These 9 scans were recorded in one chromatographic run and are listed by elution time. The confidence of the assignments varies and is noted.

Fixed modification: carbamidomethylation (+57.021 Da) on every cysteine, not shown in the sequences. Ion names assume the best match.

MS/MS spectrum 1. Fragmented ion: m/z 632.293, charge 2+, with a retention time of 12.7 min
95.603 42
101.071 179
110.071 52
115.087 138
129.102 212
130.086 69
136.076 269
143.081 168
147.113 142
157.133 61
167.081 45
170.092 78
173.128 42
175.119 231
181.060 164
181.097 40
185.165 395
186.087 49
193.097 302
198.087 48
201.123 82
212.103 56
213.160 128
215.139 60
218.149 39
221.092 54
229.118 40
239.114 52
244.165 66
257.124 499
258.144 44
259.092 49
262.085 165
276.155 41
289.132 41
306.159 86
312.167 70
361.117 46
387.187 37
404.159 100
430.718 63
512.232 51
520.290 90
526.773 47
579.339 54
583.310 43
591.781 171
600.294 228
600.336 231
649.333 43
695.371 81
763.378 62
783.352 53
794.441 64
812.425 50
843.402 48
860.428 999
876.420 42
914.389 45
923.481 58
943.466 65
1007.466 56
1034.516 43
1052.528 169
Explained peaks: 115.087 [a2]; 143.081 [b2]; 175.119 [y1]; 239.114 [b3-H2O]; 257.124 [b3]; 289.132 [y2-NH3]; 306.159 [y2]; 404.159 [b4]; 430.718 [y7++]; 520.290 [y4]; 600.294 [prec-CH4SO++]; 649.333 [y5]; 763.378 [y6]; 843.402 [y7-NH3]; 860.428 [y7]; 943.466 [y8-CH4SO]; 1007.466 [y8]
Top hit: AANM[Oxidation]PNETIMR (almost certain, 99%)
Formula: C50H86N16O18S2; Bonds covered: 8 of 10; Taxon: Acetivibrio thermocellus
Further peaks fit a co-eluting peptide: VIEEVGKEYAK, 2+, precursor 632.84. Ions: 147.113 [y1]; 213.160 [b2]; 218.149 [y2]; 695.371 [y6]; 794.441 [y7]; 923.481 [y8]; 1052.528 [y9]

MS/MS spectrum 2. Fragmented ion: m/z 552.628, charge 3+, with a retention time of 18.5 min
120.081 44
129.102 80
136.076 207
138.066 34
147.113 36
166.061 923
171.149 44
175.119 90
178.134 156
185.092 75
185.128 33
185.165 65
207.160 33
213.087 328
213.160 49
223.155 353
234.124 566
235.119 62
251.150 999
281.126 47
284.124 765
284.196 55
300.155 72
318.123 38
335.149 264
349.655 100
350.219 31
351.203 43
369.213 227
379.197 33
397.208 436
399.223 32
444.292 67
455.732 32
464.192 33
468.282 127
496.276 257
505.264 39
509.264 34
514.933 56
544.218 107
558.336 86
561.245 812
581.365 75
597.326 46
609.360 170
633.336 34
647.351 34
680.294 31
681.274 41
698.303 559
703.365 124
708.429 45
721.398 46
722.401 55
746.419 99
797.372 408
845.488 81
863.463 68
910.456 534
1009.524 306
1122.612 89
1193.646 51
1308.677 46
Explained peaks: 175.119 [y1]; 185.092 [int(PD-CO)]; 185.128 [int(AL)]; 185.165 [int(LV-CO)]; 213.087 [int(PD)]; 213.160 [int(LV)]; 223.155 [a2]; 235.119 [int(HP)]; 251.150 [b2]; 281.126 [y4++]; 284.124 [int(PDA)]; 284.196 [int(ALV)]; 300.155 [int(DAL)]; 318.123 [y2-NH3]; 335.149 [y2]; 349.655 [y5++]; 350.219 [int(LVH)]; 397.208 [int(PDAL)]; 399.223 [int(DALV)]; 455.732 [y7++]; 464.192 [y3]; 496.276 [int(PDALV)]; 505.264 [y8++]; 514.933 [y13+++]; 544.218 [y4-NH3]; 561.245 [y4]; 597.326 [y10++]; 609.360 [int(PDALVL)]; 647.351 [b6]; 680.294 [y5-H2O]; 681.274 [y5-NH3]; 698.303 [y5]; 703.365 [y12++]; 746.419 [b7]; 797.372 [y6]; 910.456 [y7]; 1009.524 [y8]; 1122.612 [y9]; 1193.646 [y10]; 1308.677 [y11]
Top hit: IHPDALVLVHPECR (almost certain, 99%)
Formula: C73H118N22O20S; Bonds covered: 13 of 13; Taxon: Acetivibrio thermocellus

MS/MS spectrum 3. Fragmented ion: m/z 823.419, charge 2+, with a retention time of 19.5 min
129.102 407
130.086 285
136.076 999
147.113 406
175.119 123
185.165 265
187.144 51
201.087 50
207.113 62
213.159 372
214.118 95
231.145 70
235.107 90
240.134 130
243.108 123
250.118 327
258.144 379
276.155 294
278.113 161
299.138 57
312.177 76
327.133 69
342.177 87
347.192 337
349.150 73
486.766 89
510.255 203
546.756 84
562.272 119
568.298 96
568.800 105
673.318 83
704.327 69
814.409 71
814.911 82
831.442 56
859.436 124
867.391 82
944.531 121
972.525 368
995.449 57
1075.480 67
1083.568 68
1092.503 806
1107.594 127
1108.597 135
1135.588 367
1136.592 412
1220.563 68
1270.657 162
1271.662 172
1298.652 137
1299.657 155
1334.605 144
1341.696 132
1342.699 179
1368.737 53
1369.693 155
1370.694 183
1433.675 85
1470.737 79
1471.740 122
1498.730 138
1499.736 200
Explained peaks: 136.076 [imm. Y]; 175.119 [y1]; 185.165 [a2]; 213.159 [b2]; 312.177 [y2]; 342.177 [int(VNQ)]; 546.756 [y8++]; 704.327 [y5]; 814.409 [prec-H2O++]; 814.911 [prec-H2O++ 13C]; 867.391 [y6]; 995.449 [y7]; 1075.480 [y8-NH3]; 1092.503 [y8]; 1220.563 [y9]; 1334.605 [y10]; 1433.675 [y11]
Top hit: IVVNQPQYNMFHR (almost certain, 99%)
Formula: C74H112N22O19S; Bonds covered: 9 of 12; Taxon: Acetivibrio thermocellus
Further peaks fit a co-eluting peptide: NYAGRPSLLYYAEK, 2+, precursor 822.92. Ions: 147.113 [y1]; 276.155 [y2]; 278.113 [b2]; 347.192 [y3]; 349.150 [b3]; 510.255 [y4]; 562.272 [b5]; 673.318 [y5]; 859.436 [b8]; 972.525 [b9]; 1083.568 [y9]; 1135.588 [b10]; 1298.652 [b11]; 1369.693 [b12]; 1498.730 [b13]

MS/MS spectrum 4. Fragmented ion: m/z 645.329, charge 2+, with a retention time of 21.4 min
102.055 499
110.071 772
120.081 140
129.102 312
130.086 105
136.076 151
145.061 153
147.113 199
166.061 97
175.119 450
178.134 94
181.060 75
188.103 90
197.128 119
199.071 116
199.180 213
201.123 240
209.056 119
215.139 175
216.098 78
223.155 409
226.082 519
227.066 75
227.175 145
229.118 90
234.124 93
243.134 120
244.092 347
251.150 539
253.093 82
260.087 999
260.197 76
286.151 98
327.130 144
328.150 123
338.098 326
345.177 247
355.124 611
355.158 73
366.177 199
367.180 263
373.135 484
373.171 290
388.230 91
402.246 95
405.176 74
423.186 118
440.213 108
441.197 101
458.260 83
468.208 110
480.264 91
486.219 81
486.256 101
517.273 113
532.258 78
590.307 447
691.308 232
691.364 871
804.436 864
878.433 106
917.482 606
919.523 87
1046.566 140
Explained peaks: 102.055 [a1]; 175.119 [y1]; 216.098 [a2]; 226.082 [b2-H2O]; 227.066 [b2-NH3]; 244.092 [b2]; 286.151 [y2-NH3]; 355.124 [b3-H2O]; 373.135 [b3]; 402.246 [y3]; 468.208 [b4-H2O]; 486.219 [b4]; 590.307 [y5]; 804.436 [y7]; 1046.566 [y9]
Top hit: ENEIITGMVQR (almost certain, 99%)
Formula: C53H92N16O19S; Bonds covered: 6 of 10; Taxon: Tepidimicrobium xylanilyticum

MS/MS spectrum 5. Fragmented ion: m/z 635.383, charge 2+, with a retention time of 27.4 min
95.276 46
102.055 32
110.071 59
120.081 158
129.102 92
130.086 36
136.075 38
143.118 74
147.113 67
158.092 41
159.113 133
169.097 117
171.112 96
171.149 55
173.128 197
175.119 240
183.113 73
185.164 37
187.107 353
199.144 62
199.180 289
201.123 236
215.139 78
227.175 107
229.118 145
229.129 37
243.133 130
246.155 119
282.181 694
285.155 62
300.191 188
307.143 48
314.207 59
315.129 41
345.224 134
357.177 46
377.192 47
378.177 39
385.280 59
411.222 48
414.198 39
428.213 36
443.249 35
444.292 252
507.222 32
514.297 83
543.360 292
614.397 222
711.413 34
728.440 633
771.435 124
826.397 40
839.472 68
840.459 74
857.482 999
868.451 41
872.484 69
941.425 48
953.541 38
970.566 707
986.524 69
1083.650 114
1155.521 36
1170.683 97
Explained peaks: 102.055 [imm. E]; 158.092 [y1-NH3]; 159.113 [a2]; 169.097 [b2-H2O]; 171.149 [int(VV-CO)]; 173.128 [int(SI-CO)]; 175.119 [y1]; 183.113 [int(SI-H2O)]; 187.107 [b2]; 199.144 [int(VV)]; 199.180 [int(II-CO)]; 201.123 [int(SI)]; 215.139 [int(IE-CO)]; 227.175 [int(II)]; 229.129 [y2-NH3]; 243.133 [int(IE)]; 246.155 [y2]; 282.181 [b3-H2O]; 285.155 [int(NAV)]; 300.191 [b3]; 314.207 [int(SII)]; 315.129 [int(ENA)]; 345.224 [y3]; 357.177 [int(IEN)]; 414.198 [int(ENAV)]; 428.213 [int(IENA)]; 443.249 [int(SIIE)]; 444.292 [y4]; 543.360 [y5]; 614.397 [y6]; 711.413 [y7-NH3]; 728.440 [y7]; 839.472 [y8-H2O]; 840.459 [y8-NH3]; 857.482 [y8]; 953.541 [y9-NH3]; 970.566 [y9]; 1083.650 [y10]; 1170.683 [y11]
Top hit: VSIIENAVVVAR (almost certain, 99%)
Formula: C56H100N16O17; Bonds covered: 11 of 11; Taxon: Coprothermobacter proteolyticus
Further peaks fit a co-eluting peptide: IGLNTGSLPLER, 2+, precursor 635.36. Ions: 171.112 [b2]; 514.297 [y4]; 771.435 [y7]; 872.484 [y8]; 986.524 [y9]

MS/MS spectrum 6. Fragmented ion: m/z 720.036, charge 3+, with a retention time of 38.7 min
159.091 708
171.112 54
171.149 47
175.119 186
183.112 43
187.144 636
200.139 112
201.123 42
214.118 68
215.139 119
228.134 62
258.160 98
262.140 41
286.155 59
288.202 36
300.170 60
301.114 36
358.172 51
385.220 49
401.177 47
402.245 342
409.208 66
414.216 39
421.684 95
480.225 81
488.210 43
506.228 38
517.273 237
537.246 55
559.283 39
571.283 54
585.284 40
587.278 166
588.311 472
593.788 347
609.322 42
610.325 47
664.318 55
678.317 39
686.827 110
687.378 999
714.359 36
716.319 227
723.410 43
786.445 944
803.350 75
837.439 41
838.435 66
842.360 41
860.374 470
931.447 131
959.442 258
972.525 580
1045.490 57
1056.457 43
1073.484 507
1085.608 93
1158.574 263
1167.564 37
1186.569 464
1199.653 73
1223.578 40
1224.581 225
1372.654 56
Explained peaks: 159.091 [imm. W]; 171.112 [int(VA)]; 175.119 [y1]; 200.139 [int(NL-CO)]; 214.118 [int(VN)]; 228.134 [int(NL)]; 258.160 [int(WV-CO)]; 286.155 [int(WV)]; 288.202 [y2]; 300.170 [int(LW)]; 301.114 [int(ADN)]; 358.172 [int(SGVN)]; 385.220 [y3-NH3]; 401.177 [b3]; 402.245 [y3]; 414.216 [int(NLW)]; 421.684 [b8-H2O++]; 480.225 [b9++]; 488.210 [b4]; 517.273 [y4]; 537.246 [b10++]; 559.283 [a5]; 571.283 [y5-NH3]; 587.278 [b5]; 588.311 [y5]; 593.788 [b11++]; 678.317 [b12-NH3++]; 686.827 [b12++]; 687.378 [y6]; 714.359 [prec-NH3+++]; 716.319 [b6]; 786.445 [y7]; 803.350 [b7]; 842.360 [b8-H2O]; 860.374 [b8]; 931.447 [a9]; 959.442 [b9]; 972.525 [y8]; 1045.490 [a10]; 1056.457 [b10-NH3]; 1073.484 [b10]; 1085.608 [y9]; 1158.574 [a11]; 1186.569 [b11]; 1199.653 [y10]; 1372.654 [b12]
Top hit: RDESVESGVNLWVVADNIR (almost certain, 99%)
Formula: C92H148N28O32; Bonds covered: 16 of 18

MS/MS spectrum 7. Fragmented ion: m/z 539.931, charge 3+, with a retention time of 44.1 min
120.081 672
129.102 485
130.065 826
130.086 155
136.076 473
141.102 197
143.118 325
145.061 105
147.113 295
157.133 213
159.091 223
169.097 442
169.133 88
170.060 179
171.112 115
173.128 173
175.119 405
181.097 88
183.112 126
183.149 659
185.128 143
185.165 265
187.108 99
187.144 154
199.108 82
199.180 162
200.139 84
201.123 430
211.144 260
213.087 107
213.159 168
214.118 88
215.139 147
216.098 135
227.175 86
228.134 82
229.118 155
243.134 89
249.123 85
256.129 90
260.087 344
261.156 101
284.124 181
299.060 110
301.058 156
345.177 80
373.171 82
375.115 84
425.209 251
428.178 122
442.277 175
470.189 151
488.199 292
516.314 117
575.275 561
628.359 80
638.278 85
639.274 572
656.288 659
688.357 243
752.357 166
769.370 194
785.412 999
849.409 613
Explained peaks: 145.061 [b2]; 159.091 [imm. W]; 175.119 [y1]; 260.087 [b3]; 284.124 [int(DPA)]; 345.177 [a4]; 373.171 [b4]; 425.209 [y6++]; 470.189 [b5-H2O]; 488.199 [b5]; 575.275 [y4-CH4SO]; 638.278 [b7-H2O]; 639.274 [y4]; 656.288 [b7]; 688.357 [y5-CH4SO]; 752.357 [y5]; 769.370 [b8]; 785.412 [y6-CH4SO]; 849.409 [y6]
Top hit: SGDLDPAIPIWM[Oxidation]MR (about even, 55%) / SGDLDPAIPIWMM[Oxidation]R (about even, 45%)
The site of the modification is ambiguous.
Taxon: Coprothermobacter proteolyticus

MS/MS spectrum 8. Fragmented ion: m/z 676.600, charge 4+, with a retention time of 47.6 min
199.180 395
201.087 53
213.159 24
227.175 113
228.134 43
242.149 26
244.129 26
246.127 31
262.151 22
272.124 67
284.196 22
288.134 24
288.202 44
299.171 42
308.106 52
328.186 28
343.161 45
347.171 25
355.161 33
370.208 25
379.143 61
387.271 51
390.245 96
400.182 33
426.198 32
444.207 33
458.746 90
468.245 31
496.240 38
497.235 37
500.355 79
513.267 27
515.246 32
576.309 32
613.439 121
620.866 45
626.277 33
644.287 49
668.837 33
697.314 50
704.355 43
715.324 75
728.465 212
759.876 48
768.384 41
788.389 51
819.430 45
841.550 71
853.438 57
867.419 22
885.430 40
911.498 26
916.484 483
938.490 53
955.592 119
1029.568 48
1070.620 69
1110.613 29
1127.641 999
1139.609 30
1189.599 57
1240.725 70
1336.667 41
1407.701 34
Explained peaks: 228.134 [int(GIG)]; 242.149 [int(AIG)]; 244.129 [b3]; 272.124 [int(AAE)]; 299.171 [int(GLQ)]; 343.161 [int(AAEA)]; 347.171 [int(QAF)]; 355.161 [b4-H2O]; 370.208 [int(GLQA)]; 379.143 [int(AFC)]; 390.245 [y3]; 426.198 [b5-H2O]; 444.207 [b5]; 458.746 [y9++]; 497.235 [b6-H2O]; 515.246 [b6]; 576.309 [y5]; 626.277 [b7-H2O]; 644.287 [b7]; 668.837 [y12++]; 697.314 [b8-H2O]; 704.355 [y13++]; 715.324 [b8]; 759.876 [y14-NH3++]; 768.384 [y14++]; 819.430 [y8]; 853.438 [y16++]; 867.419 [b10-H2O]; 885.430 [b10]; 916.484 [y9]; 938.490 [y18++]; 1029.568 [y10]; 1189.599 [y11]; 1336.667 [y12]; 1407.701 [y13]
Top hit: TAAEAAEAIGIGLQAFCIPGSVADSRK (almost certain, 99%)
Formula: C116H191N33O39S; Bonds covered: 17 of 26; Taxon: Acetivibrio thermocellus
Further peaks fit a co-eluting peptide: IIGDNLDILVLR, 2+, precursor 677.41. Ions: 227.175 [b2]; 284.196 [b3]; 288.202 [y2]; 387.271 [y3]; 500.355 [y4]; 513.267 [b5]; 613.439 [y5]; 728.465 [y6]; 841.550 [y7]; 955.592 [y8]; 1070.620 [y9]; 1127.641 [y10]; 1240.725 [y11]

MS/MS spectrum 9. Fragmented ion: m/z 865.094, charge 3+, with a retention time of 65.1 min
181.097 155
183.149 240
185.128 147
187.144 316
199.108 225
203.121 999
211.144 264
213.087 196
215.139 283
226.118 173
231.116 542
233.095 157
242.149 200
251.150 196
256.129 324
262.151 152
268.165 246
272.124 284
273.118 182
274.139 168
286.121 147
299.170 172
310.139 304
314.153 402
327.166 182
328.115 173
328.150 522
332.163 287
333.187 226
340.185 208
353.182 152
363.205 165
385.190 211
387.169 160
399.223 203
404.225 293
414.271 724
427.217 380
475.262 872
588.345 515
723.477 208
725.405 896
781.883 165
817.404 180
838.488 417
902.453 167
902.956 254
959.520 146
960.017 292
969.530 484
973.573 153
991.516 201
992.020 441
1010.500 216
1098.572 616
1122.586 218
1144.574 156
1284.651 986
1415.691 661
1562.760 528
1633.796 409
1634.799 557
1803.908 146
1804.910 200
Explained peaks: 185.128 [int(LA)]; 203.121 [a2]; 231.116 [b2]; 233.095 [int(MT)]; 242.149 [int(GLA)]; 251.150 [int(LH)]; 256.129 [int(TAT-H2O)]; 262.151 [y2]; 273.118 [int(SQG)]; 274.139 [int(TAT)]; 299.170 [int(QGL)]; 314.153 [b3-H2O]; 332.163 [b3]; 333.187 [y3]; 363.205 [y7++]; 385.190 [b4-H2O]; 404.225 [y4]; 475.262 [y5]; 588.345 [y6]; 725.405 [y7]; 781.883 [y13++]; 817.404 [y14++]; 838.488 [y8]; 902.453 [y16++]; 902.956 [y16++ 13C]; 969.530 [y9]; 1098.572 [y10]; 1284.651 [y11]; 1415.691 [y12]; 1562.760 [y13]; 1633.796 [y14]; 1634.799 [y14 13C]; 1803.908 [y16]; 1804.910 [y16 13C]
Top hit: VMTATASQGLAFMWEMLHIAAASR (almost certain, 99%)
Formula: C114H181N31O32S3; Bonds covered: 16 of 23; Taxon: Coprothermobacter proteolyticus

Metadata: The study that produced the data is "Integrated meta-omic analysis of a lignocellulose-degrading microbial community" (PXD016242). Conditions of this sample: organism: SEM1b microbial consortium (Ruminiclostridium thermocellum, Coprothermobacter proteolyticus, Methanothermobacter thermautotrophicus and others); material: cells from culture; medium: spruce cellulose medium; time: 13 h. Peptides were produced with trypsin as the protease. Spectra were acquired by HCD fragmentation; the instrument was Q Exactive.